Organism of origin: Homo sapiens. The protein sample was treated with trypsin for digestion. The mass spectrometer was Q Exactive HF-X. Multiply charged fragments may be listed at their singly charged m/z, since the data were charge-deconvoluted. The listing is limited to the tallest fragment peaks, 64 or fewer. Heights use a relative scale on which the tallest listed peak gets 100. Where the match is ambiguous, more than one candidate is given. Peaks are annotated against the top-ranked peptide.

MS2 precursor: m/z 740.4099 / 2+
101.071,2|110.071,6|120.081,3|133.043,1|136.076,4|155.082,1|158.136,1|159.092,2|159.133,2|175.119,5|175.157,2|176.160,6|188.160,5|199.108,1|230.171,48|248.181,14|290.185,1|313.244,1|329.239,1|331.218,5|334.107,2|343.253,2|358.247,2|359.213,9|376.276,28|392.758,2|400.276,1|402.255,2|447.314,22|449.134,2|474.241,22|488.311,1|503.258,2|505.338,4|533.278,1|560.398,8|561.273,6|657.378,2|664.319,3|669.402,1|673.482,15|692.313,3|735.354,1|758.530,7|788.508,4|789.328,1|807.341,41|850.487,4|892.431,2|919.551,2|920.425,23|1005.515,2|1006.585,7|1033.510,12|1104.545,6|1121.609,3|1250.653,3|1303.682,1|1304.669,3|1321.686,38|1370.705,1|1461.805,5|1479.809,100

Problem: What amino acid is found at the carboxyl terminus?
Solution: K (lysine).

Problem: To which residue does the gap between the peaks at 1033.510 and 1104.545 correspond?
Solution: gap=71.035; residue=alanine (A); residue mass=71.037

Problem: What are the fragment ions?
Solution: 376.276 -> y1 +K[TMT6plex] | 447.314 -> y2 +A | 560.398 -> y3 +I | 673.482 -> y4 +L | 788.508 -> y5 +D | 919.551 -> y6 +M | 1006.585 -> y7 +S | 1121.609 -> y8 +D | 359.213 -> b1 +[TMT6plex]-E | 474.241 -> b2 +D | 561.273 -> b3 +S | 692.313 -> b4 +M | 807.341 -> b5 +D | 920.425 -> b6 +L | 1033.510 -> b7 +I | 1104.545 -> b8 +A | 789.328 -> b5-H2O | 331.218 -> a1 | 533.278 -> a3 | 664.319 -> a4 | 892.431 -> a6 | 1005.515 -> a7 | 1479.809 -> precursor | 334.107 -> int(DSM) | 449.134 -> int(DSMD) | 230.171 -> tag ion

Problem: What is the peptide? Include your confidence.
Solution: [TMT6plex]-EDSMDLIAK[TMT6plex]
Chance of being right: 0.99

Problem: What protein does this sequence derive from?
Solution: Citrate synthase, mitochondrial (CS, O75390), residues 200 to 208.

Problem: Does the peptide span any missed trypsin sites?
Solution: No, none.

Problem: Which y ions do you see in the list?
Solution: y1, y2, y3, y4, y5, y6, y7 and y8.